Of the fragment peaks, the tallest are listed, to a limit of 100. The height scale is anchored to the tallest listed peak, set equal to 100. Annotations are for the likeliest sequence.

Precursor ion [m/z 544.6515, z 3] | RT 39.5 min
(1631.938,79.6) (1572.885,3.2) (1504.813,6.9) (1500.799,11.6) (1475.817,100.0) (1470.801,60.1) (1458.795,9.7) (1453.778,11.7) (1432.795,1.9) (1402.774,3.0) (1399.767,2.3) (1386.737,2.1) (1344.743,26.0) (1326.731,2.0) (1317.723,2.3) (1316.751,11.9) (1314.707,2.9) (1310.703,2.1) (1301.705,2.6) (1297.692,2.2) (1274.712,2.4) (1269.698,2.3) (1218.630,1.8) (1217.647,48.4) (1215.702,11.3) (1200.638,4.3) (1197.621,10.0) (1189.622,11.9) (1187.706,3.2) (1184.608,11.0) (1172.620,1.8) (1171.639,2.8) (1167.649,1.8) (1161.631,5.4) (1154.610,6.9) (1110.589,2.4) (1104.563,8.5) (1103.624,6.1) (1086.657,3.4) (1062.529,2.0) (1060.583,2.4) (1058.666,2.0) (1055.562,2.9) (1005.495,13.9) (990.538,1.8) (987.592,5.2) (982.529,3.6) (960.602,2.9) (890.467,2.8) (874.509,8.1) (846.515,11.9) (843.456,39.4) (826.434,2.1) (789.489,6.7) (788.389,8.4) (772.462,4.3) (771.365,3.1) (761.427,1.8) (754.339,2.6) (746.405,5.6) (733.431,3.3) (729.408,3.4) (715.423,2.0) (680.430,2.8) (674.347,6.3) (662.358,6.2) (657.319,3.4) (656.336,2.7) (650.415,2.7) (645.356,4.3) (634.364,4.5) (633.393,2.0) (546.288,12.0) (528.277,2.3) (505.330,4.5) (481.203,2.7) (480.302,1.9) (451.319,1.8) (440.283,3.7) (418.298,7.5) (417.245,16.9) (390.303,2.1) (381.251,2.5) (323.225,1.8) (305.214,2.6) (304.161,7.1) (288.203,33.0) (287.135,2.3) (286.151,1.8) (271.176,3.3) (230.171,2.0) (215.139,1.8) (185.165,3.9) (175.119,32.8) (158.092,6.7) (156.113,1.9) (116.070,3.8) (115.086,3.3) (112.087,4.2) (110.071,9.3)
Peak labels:
  112.09 immonium R-NH3
  158.09 y_1-NH3
  175.12 y_1
  271.18 y_2-NH3
  288.20 y_2
  305.21 whole tag
  390.30 a_1
  417.25 y_3
  418.30 b_1
  505.33 b_2
  528.28 y_4-H2O
  546.29 y_4
  633.39 b_3
  645.36 y_5
  746.41 y_6
  772.46 b_4-NH3
  789.49 b_4
  826.43 y_7-NH3
  843.46 y_7
  982.53 y_8-NH3
  987.59 b_6
  1058.67 a_7
  1086.66 b_7
  1110.59 y_9-NH3
  1187.71 a_8
  1197.62 y_10-NH3
  1215.70 b_8
  1316.75 a_9
  1326.73 b_9-H2O
  1344.74 b_9
  1631.94 precursor
Leading candidate: (tmtpro)-LSQRPTVEELR - very strong
Modified residues: a TMTpro tag on the N-terminus
Chemical formula: C64[13C]7H123N19[15N]2O22
Monoisotopic mass: 1630.9327 Da
Share of listed intensity explained: 42%
Cleavages seen: 10 of 10
From protein: Phosphatase and actin regulator 1 (Phactr1, P62024)
Taxon: Rattus norvegicus
Order not fixed by the main ion series: none

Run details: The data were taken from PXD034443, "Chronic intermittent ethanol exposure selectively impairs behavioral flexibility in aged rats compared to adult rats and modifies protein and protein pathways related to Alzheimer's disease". Taxonomy: Rattus norvegicus. Sample conditions: material: hippocampus; time: young adult (8 weeks old at start); tmt mix: ethanol gavage and water gavage rats; fraction: 23. The digesting enzyme was trypsin. Mass spectrometer: Q Exactive HF.